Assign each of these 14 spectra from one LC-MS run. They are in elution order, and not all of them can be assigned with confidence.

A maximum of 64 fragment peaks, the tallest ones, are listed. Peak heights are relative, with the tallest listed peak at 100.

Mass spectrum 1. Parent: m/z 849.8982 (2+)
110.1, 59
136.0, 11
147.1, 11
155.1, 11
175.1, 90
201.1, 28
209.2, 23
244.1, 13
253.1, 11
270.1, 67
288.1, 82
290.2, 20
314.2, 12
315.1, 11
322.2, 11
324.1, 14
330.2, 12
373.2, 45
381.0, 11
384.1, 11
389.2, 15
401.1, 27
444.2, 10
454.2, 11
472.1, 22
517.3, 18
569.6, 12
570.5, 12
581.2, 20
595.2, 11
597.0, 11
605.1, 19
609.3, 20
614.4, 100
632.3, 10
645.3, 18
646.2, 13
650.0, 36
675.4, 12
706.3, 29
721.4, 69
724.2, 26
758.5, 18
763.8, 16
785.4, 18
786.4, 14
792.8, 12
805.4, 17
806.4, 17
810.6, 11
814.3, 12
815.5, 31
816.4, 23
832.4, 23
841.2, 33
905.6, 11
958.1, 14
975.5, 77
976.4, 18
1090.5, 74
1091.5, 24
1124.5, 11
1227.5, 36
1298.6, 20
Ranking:
1. ATDIAHN[+0.9840]C[+57.0215]GLQQVDR, probability 98%
Molecular formula: C68H111N23O26S; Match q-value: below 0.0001; Observed mass: 1697.782 Da
Marked peaks:
- 110.1: immonium H
- 155.1: b_2-H2O
- 175.1: y_1
- 270.1: b_3-H2O
- 288.1: b_3
- 290.2: y_2
- 373.2: a_4
- 389.2: y_3
- 401.1: b_4
- 444.2: a_5
- 454.2: b_5-H2O
- 472.1: b_5
- 517.3: y_4
- 581.2: a_6
- 609.3: b_6
- 614.4: y_10++
- 645.3: y_5
- 650.0: y_11++
- 706.3: b_7-H2O or y_12++
- 724.2: b_7
- 758.5: y_6
- 763.8: y_13++
- 814.3: y_14++
- 815.5: y_7
- 841.2: prec-H2O++
- 975.5: y_8
- 976.4: y_8 M+1
- 1090.5: y_9
- 1091.5: y_9 M+1
- 1227.5: y_10
- 1298.6: y_11

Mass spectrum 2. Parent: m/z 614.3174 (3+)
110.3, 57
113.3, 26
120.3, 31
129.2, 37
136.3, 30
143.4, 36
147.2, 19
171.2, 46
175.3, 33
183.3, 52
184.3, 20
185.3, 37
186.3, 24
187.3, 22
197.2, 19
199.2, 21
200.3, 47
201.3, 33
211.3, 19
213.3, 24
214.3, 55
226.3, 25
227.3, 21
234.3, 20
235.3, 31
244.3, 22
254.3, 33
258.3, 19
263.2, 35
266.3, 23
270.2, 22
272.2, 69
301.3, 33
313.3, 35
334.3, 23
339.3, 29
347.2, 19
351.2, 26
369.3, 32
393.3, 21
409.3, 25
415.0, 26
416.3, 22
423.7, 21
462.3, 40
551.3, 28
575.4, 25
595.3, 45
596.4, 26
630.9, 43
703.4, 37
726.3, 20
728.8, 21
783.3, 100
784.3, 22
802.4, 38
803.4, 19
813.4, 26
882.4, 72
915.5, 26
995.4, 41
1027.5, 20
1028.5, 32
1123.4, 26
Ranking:
1. [+26.0157]-SGTLPVHQIVGMGEAYR, probability 80%
Observed mass: 1839.930 Da
Marked peaks:
- 110.3: immonium H
- 136.3: immonium Y
- 171.2: b_2
- 175.3: y_1
- 244.3: a_3
- 272.2: b_3
- 409.3: y_3
- 415.0: b_8-H2O++ or y_11-H2O+++
- 423.7: b_8++
- 595.3: y_5
- 630.9: y_11++
- 726.3: y_6
- 728.8: y_13++
- 783.3: y_7
- 784.3: y_7 M+1
- 882.4: y_8
- 995.4: y_9
- 1123.4: y_10

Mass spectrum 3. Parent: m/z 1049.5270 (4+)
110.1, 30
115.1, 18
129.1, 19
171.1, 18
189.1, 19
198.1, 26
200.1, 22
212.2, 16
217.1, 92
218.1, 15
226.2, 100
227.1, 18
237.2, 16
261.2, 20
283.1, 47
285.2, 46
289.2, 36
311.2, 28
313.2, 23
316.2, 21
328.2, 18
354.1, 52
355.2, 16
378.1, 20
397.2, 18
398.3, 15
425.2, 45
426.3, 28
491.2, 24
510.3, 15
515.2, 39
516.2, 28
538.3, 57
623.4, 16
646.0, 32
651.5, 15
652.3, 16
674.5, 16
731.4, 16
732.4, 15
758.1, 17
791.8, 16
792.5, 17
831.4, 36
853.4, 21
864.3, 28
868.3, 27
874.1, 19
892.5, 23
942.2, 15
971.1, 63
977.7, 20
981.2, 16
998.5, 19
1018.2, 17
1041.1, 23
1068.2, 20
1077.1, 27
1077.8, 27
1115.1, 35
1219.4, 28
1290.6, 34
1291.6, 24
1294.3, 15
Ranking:
1. TDVPQGAAILGAISGAH[+57.0215]HVHQMAEHYGVPVILHTDHC[+57.0215]AK, probability 10%
2. TDVPQGAAILGAISGAHH[+57.0215]VHQMAEHYGVPVILHTDHC[+57.0215]AK, probability 10%
3. TDVPQGAAILGAISGAHHVH[+57.0215]QMAEHYGVPVILHTDHC[+57.0215]AK, probability 10%
4. TDVPQGAAILGAISGAHHVHQMAEH[+57.0215]YGVPVILHTDHC[+57.0215]AK, probability 5%
Too few site-determining ions to place the modification firmly.
Observed mass: 4194.079 Da
Marked peaks under the best match:
- 110.1: immonium H
- 129.1: y_1-H2O
- 189.1: a_2
- 217.1: b_2
- 316.2: b_3
- 378.1: y_3
- 491.2: y_8++
- 515.2: y_4
- 646.0: y_11++
- 652.3: b_7-NH3
- 731.4: y_6
- 853.4: b_9
- 868.3: y_7
- 874.1: y_15++
- 981.2: y_8
- 1115.1: y_30+++
- 1290.6: y_11
- 1291.6: y_11 M+1

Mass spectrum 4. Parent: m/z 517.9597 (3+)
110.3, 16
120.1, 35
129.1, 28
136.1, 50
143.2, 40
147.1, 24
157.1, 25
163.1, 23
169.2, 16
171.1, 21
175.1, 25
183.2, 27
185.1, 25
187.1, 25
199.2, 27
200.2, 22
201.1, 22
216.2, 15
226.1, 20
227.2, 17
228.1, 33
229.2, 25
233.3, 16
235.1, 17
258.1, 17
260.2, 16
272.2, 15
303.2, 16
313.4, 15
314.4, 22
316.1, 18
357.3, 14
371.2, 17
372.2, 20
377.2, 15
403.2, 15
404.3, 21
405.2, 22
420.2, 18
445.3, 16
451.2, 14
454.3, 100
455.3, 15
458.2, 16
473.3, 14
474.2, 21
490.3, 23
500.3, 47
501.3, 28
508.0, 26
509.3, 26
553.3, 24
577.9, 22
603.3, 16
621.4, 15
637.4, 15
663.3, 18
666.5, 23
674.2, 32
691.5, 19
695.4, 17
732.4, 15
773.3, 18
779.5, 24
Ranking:
1. [+42.0106]-ASGTDEAVILVPPIK, probability 85%
Molecular formula: C70H118N16O23; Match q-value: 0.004; Observed mass: 1550.857 Da
Marked peaks:
- 129.1: y_1-H2O
- 147.1: y_1
- 201.1: b_2
- 258.1: b_3
- 260.2: y_2
- 357.3: y_3
- 454.3: y_4
- 455.3: y_4 M+1
- 474.2: b_5
- 500.3: b_10++
- 553.3: y_5
- 603.3: b_6
- 666.5: y_6
- 674.2: b_7
- 773.3: b_8
- 779.5: y_7

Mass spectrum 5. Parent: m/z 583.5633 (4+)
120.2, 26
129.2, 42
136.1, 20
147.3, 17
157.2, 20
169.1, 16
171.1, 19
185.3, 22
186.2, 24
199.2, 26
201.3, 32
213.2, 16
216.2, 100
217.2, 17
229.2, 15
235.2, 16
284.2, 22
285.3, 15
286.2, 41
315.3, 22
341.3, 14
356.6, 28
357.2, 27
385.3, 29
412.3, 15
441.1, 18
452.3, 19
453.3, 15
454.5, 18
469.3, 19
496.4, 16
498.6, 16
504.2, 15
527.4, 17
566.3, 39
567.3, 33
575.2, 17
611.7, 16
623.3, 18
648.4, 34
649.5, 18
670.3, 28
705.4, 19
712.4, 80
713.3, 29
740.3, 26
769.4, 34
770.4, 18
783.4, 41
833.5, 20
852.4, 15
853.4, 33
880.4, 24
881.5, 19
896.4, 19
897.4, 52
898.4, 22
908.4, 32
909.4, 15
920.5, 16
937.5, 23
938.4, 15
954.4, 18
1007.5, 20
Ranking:
1. TNVPH[+57.0215]IFAIGDIVGQPM[+15.9949]LAHK, probability 50%
2. TNVPHIFAIGDIVGQPM[+15.9949]LAH[+57.0215]K, probability 25%
Too few site-determining ions to place the modification firmly.
Observed mass: 2330.224 Da
Marked peaks under the best match:
- 120.2: immonium F
- 129.2: y_1-H2O
- 147.3: y_1
- 216.2: b_2
- 284.2: y_2
- 315.3: b_3
- 412.3: b_4
- 469.3: b_8++
- 611.7: b_11++
- 712.4: y_6
- 713.3: y_6 M+1
- 880.4: y_8-NH3
- 897.4: y_8
- 898.4: y_8 M+1
- 920.5: b_8-NH3
- 937.5: b_8
- 938.4: b_8 M+1

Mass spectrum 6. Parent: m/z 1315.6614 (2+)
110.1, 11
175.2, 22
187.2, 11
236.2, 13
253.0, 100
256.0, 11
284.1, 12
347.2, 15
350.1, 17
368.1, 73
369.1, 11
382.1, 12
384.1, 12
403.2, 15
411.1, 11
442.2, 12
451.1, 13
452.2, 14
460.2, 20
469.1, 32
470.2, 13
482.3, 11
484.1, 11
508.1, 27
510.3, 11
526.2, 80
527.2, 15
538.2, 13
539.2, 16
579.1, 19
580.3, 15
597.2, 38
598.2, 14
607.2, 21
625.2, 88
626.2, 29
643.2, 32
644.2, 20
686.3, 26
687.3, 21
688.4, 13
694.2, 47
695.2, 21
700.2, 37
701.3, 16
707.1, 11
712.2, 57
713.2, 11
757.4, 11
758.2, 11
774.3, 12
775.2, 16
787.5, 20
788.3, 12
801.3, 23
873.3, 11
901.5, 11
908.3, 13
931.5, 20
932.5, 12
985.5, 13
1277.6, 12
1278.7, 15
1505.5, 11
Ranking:
1. DHDTGVSPVFAGGIEYAITPE[+14.0157]IATR, probability 85%
Molecular formula: C117H180N30O39; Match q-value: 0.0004; Observed mass: 2629.308 Da
Marked peaks:
- 110.1: immonium H
- 175.2: y_1
- 253.0: b_2
- 347.2: y_3
- 350.1: b_3-H2O
- 368.1: b_3
- 369.1: b_3 M+1
- 442.2: y_4-H2O
- 451.1: b_4-H2O
- 460.2: y_4
- 469.1: b_4
- 470.2: b_4 M+1
- 508.1: b_5-H2O
- 526.2: b_5
- 527.2: b_5 M+1
- 597.2: a_6
- 607.2: b_6-H2O
- 625.2: b_6
- 626.2: b_6 M+1
- 694.2: b_7-H2O
- 695.2: b_7-H2O M+1
- 700.2: y_6
- 701.3: y_6 M+1
- 712.2: b_7
- 713.2: b_7 M+1
- 801.3: y_7
- 908.3: b_9
- 985.5: y_9
- 1277.6: y_11

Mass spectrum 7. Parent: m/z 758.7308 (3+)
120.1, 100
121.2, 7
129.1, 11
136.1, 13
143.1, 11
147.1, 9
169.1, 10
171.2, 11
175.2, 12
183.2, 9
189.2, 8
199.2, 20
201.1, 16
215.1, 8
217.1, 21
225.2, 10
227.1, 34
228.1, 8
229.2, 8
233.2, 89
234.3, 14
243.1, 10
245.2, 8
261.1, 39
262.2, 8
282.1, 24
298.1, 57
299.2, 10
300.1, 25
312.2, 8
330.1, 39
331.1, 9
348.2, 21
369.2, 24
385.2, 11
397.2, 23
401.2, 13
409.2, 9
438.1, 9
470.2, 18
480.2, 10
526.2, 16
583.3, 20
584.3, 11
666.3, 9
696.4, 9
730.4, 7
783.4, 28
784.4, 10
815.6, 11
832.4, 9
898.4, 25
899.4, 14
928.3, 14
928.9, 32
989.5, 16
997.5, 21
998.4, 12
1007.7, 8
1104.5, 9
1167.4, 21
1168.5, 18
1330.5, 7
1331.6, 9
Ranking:
1. FLSAPEAVEYGLVDSILTH[+57.0215]R, probability 75%
Observed mass: 2273.171 Da
Marked peaks:
- 120.1: immonium F
- 136.1: immonium Y
- 175.2: y_1
- 233.2: a_2
- 243.1: b_2-H2O
- 261.1: b_2
- 330.1: b_3-H2O
- 348.2: b_3
- 369.2: y_2
- 401.2: b_4-H2O
- 470.2: y_3
- 583.3: y_4
- 666.3: y_11++ or y_18-H2O+++
- 696.4: y_5
- 730.4: y_12++
- 783.4: y_6
- 784.4: y_6 M+1
- 815.6: y_14++
- 898.4: y_7
- 899.4: y_7 M+1
- 928.9: y_16++
- 997.5: y_8
- 998.4: y_8 M+1
- 1007.7: y_18++
- 1330.5: y_11

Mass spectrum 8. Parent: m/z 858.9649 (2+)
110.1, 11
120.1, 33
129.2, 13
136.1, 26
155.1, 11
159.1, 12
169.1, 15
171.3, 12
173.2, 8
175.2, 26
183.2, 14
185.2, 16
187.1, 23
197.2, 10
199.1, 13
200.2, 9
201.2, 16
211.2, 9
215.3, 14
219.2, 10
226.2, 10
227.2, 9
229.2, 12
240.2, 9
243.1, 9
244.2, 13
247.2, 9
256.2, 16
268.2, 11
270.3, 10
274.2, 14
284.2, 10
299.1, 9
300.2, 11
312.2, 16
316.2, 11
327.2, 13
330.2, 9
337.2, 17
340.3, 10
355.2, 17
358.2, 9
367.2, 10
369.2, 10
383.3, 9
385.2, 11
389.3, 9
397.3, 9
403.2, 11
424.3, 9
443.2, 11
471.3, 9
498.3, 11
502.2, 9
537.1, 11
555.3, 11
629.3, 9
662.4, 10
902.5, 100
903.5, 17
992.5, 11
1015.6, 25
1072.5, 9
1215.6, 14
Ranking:
1. GESVESLIPE[+14.0157]AFAVVR, probability 30%
Observed mass: 1715.915 Da
Marked peaks:
- 120.1: immonium F
- 159.1: a_2
- 169.1: b_2-H2O
- 175.2: y_1
- 187.1: b_2
- 256.2: b_3-H2O
- 274.2: y_2 or b_3
- 355.2: b_4-H2O
- 502.2: b_5
- 662.4: y_6
- 902.5: y_8
- 903.5: y_8 M+1
- 1015.6: y_9
- 1215.6: y_11

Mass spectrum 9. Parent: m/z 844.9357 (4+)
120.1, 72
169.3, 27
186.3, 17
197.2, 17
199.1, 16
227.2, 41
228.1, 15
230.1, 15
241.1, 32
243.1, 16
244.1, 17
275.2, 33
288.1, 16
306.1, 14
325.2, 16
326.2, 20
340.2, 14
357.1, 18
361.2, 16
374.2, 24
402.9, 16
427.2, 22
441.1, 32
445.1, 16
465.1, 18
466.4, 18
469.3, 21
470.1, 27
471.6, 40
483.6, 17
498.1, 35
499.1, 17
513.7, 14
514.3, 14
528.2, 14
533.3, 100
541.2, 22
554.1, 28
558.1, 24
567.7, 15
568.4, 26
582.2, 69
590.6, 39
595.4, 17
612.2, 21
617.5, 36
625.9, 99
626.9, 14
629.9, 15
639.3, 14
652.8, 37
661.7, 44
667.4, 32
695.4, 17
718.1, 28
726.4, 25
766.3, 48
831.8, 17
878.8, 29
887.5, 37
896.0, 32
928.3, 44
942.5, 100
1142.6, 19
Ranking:
1. HHQTYVNNANAALENLPEFASLPVEE[+14.0157]LITK, probability 75%
2. HHQTYVNNANAALENLPEFASLPVE[+14.0157]ELITK, probability 10%
Too few site-determining ions to place the modification firmly.
Observed mass: 3375.714 Da
Marked peaks under the best match:
- 120.1: immonium F
- 230.1: y_2-H2O
- 275.2: b_2
- 361.2: y_3
- 441.1: b_7++
- 498.1: b_8++
- 533.3: b_9++
- 590.6: b_10++
- 617.5: y_5
- 625.9: b_11++
- 639.3: a_5
- 661.7: b_12++
- 667.4: b_5
- 718.1: b_13++
- 766.3: b_6
- 896.0: b_16++
- 942.5: y_8
- 1142.6: y_10

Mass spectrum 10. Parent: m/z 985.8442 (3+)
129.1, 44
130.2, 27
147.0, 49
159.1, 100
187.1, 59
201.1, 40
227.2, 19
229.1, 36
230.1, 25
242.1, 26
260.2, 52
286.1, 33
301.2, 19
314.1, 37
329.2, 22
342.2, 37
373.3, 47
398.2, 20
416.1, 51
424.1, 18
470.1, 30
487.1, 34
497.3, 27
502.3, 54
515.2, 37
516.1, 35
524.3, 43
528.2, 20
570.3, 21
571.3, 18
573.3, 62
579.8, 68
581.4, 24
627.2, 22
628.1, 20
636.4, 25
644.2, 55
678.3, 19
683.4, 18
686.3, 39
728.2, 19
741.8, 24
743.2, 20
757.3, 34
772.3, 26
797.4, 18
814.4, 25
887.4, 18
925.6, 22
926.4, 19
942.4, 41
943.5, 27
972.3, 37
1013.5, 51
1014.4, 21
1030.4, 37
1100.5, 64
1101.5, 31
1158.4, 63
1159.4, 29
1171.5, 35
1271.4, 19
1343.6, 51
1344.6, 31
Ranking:
1. SVNDVKEDE[+14.0157]QILDIGDASAQQLAEILK, probability 85%
Molecular formula: C126H211N33O48; Observed mass: 2954.511 Da
Marked peaks:
- 129.1: y_1-H2O
- 147.0: y_1
- 159.1: a_2
- 187.1: b_2 or y_3++
- 242.1: y_2-H2O
- 260.2: y_2
- 301.2: b_3
- 373.3: y_3
- 398.2: b_4-H2O
- 416.1: b_4
- 497.3: b_5-H2O
- 502.3: y_4
- 515.2: b_5
- 573.3: y_5
- 579.8: b_10++
- 636.4: b_11++
- 686.3: y_6
- 741.8: b_13-NH3++ or b_13-H2O++
- 772.3: b_7
- 797.4: y_7-NH3
- 814.4: y_7
- 887.4: b_8
- 925.6: y_8-NH3
- 942.4: y_8
- 943.5: y_8 M+1
- 972.3: b_18++
- 1013.5: y_9
- 1014.4: y_9 M+1
- 1030.4: b_9
- 1100.5: y_10
- 1101.5: y_10 M+1
- 1158.4: b_10
- 1159.4: b_10 M+1
- 1171.5: y_11
- 1271.4: b_11
- 1343.6: y_13
- 1344.6: y_13 M+1

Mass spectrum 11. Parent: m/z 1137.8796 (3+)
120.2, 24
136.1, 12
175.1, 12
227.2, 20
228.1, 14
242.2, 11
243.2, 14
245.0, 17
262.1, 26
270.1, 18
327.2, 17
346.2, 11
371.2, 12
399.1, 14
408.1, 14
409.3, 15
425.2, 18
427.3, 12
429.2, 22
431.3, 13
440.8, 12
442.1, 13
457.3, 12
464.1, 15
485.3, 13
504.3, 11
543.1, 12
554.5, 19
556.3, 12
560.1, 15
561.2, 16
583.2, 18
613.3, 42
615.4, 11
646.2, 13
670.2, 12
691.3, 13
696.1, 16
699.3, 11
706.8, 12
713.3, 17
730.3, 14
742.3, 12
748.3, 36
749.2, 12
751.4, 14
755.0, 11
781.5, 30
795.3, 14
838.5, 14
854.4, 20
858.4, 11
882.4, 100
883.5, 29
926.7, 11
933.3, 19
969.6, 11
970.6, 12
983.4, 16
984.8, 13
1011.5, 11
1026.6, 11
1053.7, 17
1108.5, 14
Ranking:
1. RAAGEQPATPQ[+0.9840]VTAEDASASLAELLNAGLGGSDNE, probability 70%
2. RAAGEQPATPQVTAEDASASLAELLN[+0.9840]AGLGGSDNE, probability 5%
Too few site-determining ions to place the modification firmly.
Observed mass: 3410.617 Da
Marked peaks under the best match:
- 243.2: b_5++
- 245.0: y_2-NH3
- 262.1: y_2
- 464.1: y_4
- 485.3: b_5
- 613.3: b_6
- 691.3: y_7
- 748.3: y_8
- 749.2: y_8 M+1
- 755.0: b_15++
- 781.5: b_8
- 854.4: a_9
- 882.4: b_9
- 883.5: b_9 M+1
- 933.3: y_10
- 970.6: b_20++
- 1053.7: b_22-H2O++
- 1108.5: b_11

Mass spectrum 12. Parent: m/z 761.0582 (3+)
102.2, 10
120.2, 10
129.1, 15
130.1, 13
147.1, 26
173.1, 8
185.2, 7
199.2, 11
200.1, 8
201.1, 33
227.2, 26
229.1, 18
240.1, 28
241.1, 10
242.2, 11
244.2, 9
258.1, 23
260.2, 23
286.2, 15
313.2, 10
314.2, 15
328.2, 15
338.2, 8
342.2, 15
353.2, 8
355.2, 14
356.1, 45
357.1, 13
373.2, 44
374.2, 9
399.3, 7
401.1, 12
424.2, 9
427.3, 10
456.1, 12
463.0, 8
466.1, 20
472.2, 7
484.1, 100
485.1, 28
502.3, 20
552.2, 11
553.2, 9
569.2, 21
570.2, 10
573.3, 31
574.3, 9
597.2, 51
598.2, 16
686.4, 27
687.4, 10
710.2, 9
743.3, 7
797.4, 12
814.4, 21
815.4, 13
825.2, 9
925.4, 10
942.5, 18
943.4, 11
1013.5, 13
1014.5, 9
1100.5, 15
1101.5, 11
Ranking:
1. ED[-18.0106]EQILDIGDASAQQLAEILK, probability 45%
2. E[-18.0106]DEQILDIGDASAQQLAEILK, probability 30%
3. EDE[-18.0106]QILDIGDASAQQLAEILK, probability 5%
Too few site-determining ions to place the modification firmly.
Observed mass: 2280.153 Da
Marked peaks under the best match:
- 147.1: y_1
- 260.2: y_2
- 328.2: a_3
- 355.2: y_3-H2O
- 356.1: b_3
- 357.1: b_3 M+1
- 373.2: y_3
- 374.2: y_3 M+1
- 456.1: a_4
- 466.1: b_4-H2O
- 472.2: y_8++
- 484.1: b_4
- 485.1: b_4 M+1
- 502.3: y_4
- 569.2: a_5
- 573.3: y_5
- 574.3: y_5 M+1
- 597.2: b_5
- 598.2: b_5 M+1
- 686.4: y_6
- 687.4: y_6 M+1
- 710.2: b_6
- 797.4: y_7-NH3 or a_7
- 814.4: y_7
- 815.4: y_7 M+1
- 825.2: b_7
- 942.5: y_8
- 943.4: y_8 M+1
- 1013.5: y_9
- 1014.5: y_9 M+1
- 1100.5: y_10
- 1101.5: y_10 M+1

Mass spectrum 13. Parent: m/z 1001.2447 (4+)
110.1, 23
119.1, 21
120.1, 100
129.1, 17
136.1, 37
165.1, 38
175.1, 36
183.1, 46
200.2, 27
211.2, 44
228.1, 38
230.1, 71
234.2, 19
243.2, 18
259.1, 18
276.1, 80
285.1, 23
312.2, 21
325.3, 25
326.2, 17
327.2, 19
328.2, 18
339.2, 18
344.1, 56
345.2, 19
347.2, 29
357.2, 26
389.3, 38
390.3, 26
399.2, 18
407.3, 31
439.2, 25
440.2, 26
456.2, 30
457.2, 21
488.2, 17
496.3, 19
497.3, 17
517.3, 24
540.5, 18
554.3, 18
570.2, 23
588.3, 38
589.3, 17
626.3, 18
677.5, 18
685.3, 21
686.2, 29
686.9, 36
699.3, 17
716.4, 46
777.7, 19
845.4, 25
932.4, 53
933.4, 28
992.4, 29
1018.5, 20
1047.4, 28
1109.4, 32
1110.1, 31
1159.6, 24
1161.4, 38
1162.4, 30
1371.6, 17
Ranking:
1. FQAANLQVHN[+0.9840]IYAEYVHFADLNAPLNDSEQAQLTR, probability 20%
2. FQAAN[+0.9840]LQVHNIYAEYVHFADLNAPLNDSEQAQLTR, probability 20%
3. FQAANLQ[+0.9840]VHNIYAEYVHFADLNAPLNDSEQAQLTR, probability 15%
4. FQAANLQVHNIYAEYVHFADLN[+0.9840]APLNDSEQAQLTR, probability 10%
Too few site-determining ions to place the modification firmly.
Observed mass: 4000.950 Da
Marked peaks under the best match:
- 110.1: immonium H
- 120.1: immonium F
- 136.1: immonium Y
- 175.1: y_1
- 276.1: y_2 or b_2
- 347.2: b_3
- 389.3: y_3
- 517.3: y_4
- 570.2: y_5-H2O
- 588.3: y_5
- 589.3: y_5 M+1
- 686.2: y_12++
- 699.3: y_6-NH3
- 716.4: y_6
- 845.4: y_7
- 932.4: y_8
- 933.4: y_8 M+1
- 1047.4: y_9
- 1109.4: b_19++
- 1161.4: y_10
- 1162.4: y_10 M+1
- 1371.6: y_12

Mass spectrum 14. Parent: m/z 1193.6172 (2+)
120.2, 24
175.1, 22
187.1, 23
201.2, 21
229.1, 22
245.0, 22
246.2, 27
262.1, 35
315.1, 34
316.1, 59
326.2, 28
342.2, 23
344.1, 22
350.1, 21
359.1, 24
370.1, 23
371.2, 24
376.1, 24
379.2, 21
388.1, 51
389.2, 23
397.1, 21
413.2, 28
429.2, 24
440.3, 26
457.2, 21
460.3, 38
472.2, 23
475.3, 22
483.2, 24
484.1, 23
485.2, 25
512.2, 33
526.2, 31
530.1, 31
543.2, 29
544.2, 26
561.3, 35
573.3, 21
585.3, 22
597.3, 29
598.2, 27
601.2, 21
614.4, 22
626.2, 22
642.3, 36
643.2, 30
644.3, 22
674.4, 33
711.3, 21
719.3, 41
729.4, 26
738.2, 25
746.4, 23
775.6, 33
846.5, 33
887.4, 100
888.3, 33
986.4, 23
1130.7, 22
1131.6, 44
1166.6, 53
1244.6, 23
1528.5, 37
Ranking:
1. AN[+0.9840]EVDLLEEELGNLATLTDVVK, probability 95%
Molecular formula: C103H172N24O40; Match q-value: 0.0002; Observed mass: 2385.220 Da
Marked peaks:
- 187.1: b_2
- 229.1: y_2-NH3
- 246.2: y_2
- 316.1: b_3
- 397.1: b_4-H2O
- 460.3: y_4
- 512.2: b_5-H2O
- 530.1: b_5
- 561.3: y_5
- 626.2: b_6-NH3
- 643.2: b_6
- 674.4: y_6
- 775.6: y_7
- 846.5: y_8
- 986.4: a_9
- 1130.7: y_11

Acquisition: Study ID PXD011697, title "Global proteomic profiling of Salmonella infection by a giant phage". The sample is from Salmonella phage SPN3US. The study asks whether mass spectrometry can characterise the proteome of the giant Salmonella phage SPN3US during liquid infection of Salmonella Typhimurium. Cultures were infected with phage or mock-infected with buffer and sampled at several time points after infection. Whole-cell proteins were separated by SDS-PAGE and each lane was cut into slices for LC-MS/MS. Sample conditions: material: cells; medium: M9CA medium with glucose. The digestion used trypsin. Instrument = Orbitrap Fusion Lumos. Fragment masses are of low resolution, good to about 0.5 m/z.